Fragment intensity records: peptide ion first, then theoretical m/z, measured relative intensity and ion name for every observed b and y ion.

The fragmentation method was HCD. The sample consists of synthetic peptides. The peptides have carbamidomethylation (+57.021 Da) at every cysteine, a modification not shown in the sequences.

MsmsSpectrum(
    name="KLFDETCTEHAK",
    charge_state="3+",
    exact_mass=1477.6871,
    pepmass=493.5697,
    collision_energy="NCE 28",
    data=[
    (147.113,116,"y1"),
    (178.108,23,"y3++"),
    (218.150,157,"y2"),
    (242.186,105,"b2"),
    (242.629,18,"y4++"),
    (293.153,102,"y5++"),
    (355.209,240,"y3"),
    (367.690,62,"b6++"),
    (373.169,269,"y6++"),
    (389.255,73,"b3"),
    (423.692,239,"y7++"),
    (447.705,17,"b7++"),
    (484.251,308,"y4"),
    (504.282,284,"b4"),
    (545.727,156,"y9++"),
    (585.299,1000,"y5"),
    (619.261,681,"y10++"),
    (631.280,85,"b10++"),
    (633.324,484,"b5"),
    (666.798,188,"b11++"),
    (675.803,480,"y11++"),
    (734.372,270,"b6"),
    (745.330,745,"y6"),
    (846.377,212,"y7"),
    (894.403,50,"b7"),
    (975.420,96,"y8"),
    (995.450,29,"b8"),
    (1090.447,215,"y9"),
    (1124.493,39,"b9"),
    (1237.515,18,"y10")
]
)

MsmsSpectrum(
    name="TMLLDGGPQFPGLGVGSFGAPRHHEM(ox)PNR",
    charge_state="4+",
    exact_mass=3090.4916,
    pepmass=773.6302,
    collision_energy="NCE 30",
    data=[
    (175.119,184,"y1"),
    (233.095,579,"b2"),
    (346.180,328,"b3"),
    (386.215,43,"y3"),
    (459.264,73,"b4"),
    (533.250,51,"y4"),
    (536.920,52,"y14+++"),
    (574.291,80,"b5"),
    (595.286,66,"y9++"),
    (631.312,45,"b6"),
    (659.315,178,"y11++"),
    (678.003,199,"y19+++"),
    (688.333,85,"b7"),
    (727.025,76,"y20+++"),
    (732.849,91,"y12++"),
    (776.365,172,"y13++"),
    (804.876,538,"y14++"),
    (854.410,145,"y15++"),
    (882.921,443,"y16++"),
    (913.445,104,"b9"),
    (939.463,129,"y17++"),
    (967.974,301,"y18++"),
    (1016.500,1000,"y19++"),
    (1060.513,80,"b10"),
    (1090.034,165,"y20++"),
    (1215.610,61,"b24++")
]
)

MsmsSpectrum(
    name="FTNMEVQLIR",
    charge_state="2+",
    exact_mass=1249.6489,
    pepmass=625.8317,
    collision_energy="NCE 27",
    data=[
    (175.119,594,"y1"),
    (249.123,356,"b2"),
    (288.203,136,"y2"),
    (363.166,292,"b3"),
    (401.287,158,"y3"),
    (529.346,336,"y4"),
    (628.414,702,"y5"),
    (757.457,928,"y6"),
    (888.497,574,"y7"),
    (1002.540,1000,"y8"),
    (1103.588,167,"y9")
]
)

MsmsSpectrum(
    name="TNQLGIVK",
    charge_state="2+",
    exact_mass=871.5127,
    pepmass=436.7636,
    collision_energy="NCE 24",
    data=[
    (147.113,734,"y1"),
    (216.098,535,"b2"),
    (246.181,297,"y2"),
    (344.156,185,"b3"),
    (359.265,127,"y3"),
    (416.287,575,"y4"),
    (529.371,551,"y5"),
    (657.429,1000,"y6"),
    (771.472,209,"y7")
]
)

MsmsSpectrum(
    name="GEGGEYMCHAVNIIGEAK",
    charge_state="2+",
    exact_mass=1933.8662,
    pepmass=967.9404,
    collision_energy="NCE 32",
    data=[
    (147.113,247,"y1"),
    (187.071,165,"b2"),
    (218.150,698,"y2"),
    (244.093,153,"b3"),
    (301.114,63,"b4"),
    (347.193,112,"y3"),
    (404.214,1000,"y4"),
    (430.157,83,"b5"),
    (517.298,496,"y5"),
    (526.298,26,"y10++"),
    (593.220,108,"b6"),
    (606.314,72,"y11++"),
    (630.382,127,"y6"),
    (653.253,138,"b12++"),
    (671.834,93,"y12++"),
    (709.795,103,"b13++"),
    (724.261,87,"b7"),
    (744.425,354,"y7"),
    (753.366,332,"y13++"),
    (817.887,64,"y14++"),
    (843.493,263,"y8"),
    (846.398,148,"y15++"),
    (874.908,395,"y16++"),
    (884.291,26,"b8"),
    (894.888,24,"b17++"),
    (914.531,403,"y9"),
    (939.430,30,"y17++"),
    (1021.350,236,"b9"),
    (1051.589,371,"y10"),
    (1092.387,288,"b10"),
    (1191.456,256,"b11"),
    (1211.620,352,"y11"),
    (1305.499,201,"b12"),
    (1342.661,220,"y12"),
    (1418.583,227,"b13"),
    (1505.724,76,"y13"),
    (1531.667,143,"b14"),
    (1717.731,26,"b16")
]
)

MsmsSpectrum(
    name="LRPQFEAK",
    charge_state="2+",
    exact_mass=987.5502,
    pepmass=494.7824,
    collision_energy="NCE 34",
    data=[
    (147.113,1000,"y1"),
    (218.150,678,"y2"),
    (270.192,245,"b2"),
    (386.211,94,"b6++"),
    (421.730,91,"b7++"),
    (642.372,289,"b5"),
    (719.372,262,"y6"),
    (771.415,898,"b6"),
    (842.452,478,"b7")
]
)